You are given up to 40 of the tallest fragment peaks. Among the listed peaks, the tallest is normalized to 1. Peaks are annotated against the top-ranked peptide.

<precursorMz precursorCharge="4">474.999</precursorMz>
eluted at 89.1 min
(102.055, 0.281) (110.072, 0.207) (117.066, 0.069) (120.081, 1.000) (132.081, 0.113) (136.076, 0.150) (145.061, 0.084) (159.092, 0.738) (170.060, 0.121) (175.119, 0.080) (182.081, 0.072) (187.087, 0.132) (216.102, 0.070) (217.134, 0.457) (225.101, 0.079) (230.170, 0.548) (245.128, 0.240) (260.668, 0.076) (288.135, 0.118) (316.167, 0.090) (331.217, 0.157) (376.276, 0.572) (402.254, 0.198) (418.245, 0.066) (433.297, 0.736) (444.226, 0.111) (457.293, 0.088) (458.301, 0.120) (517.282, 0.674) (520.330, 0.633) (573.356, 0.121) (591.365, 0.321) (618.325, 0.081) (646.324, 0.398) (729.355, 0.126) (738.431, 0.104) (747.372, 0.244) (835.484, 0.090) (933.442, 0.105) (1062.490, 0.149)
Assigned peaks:
ion	m/z
y1	376.276
y2	433.297
y3	520.330
y3^2	260.668
y4	591.365
y5	738.431
y6	835.484
y6^2	418.245
b1	331.217
b2	402.254
b3	517.282
b4	646.324
b5	747.372
b6	933.442
b7	1062.490
y4-18	573.356
b5-18	729.355
a4	618.325
int. SG-28	117.066
int. SG	145.061
int. PF-28	217.134
int. PF	245.128
int. TW	288.135
int. PFA	316.167
E immonium	102.055
F immonium	120.081
W immonium	159.092
intact tag	230.170
First choice: [+229.1629]-TADETWEPFASGK[+229.1629], 0.99
Modifications: a TMT 6/10/11-plex tag on the N-terminus and a TMT 6/10/11-plex tag on K13; Elemental formula: C80[13C]8H131N17[15N]2O27; Monoisotopic mass: 1895.9671 Da; Intensity explained: 86%; Cleavages seen: 12 of 12; From protein: Transthyretin (TTR, A0A8C0YWX6); Residues: 56-68; Neutral mass: 1895.967 Da

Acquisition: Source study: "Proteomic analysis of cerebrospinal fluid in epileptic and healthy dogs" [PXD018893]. The sample was prepared from Canis lupus familiaris. Conditions of this sample: material: cerebrospinal fluid. The peptides come from proteins digested with trypsin. The instrument was Q Exactive Plus.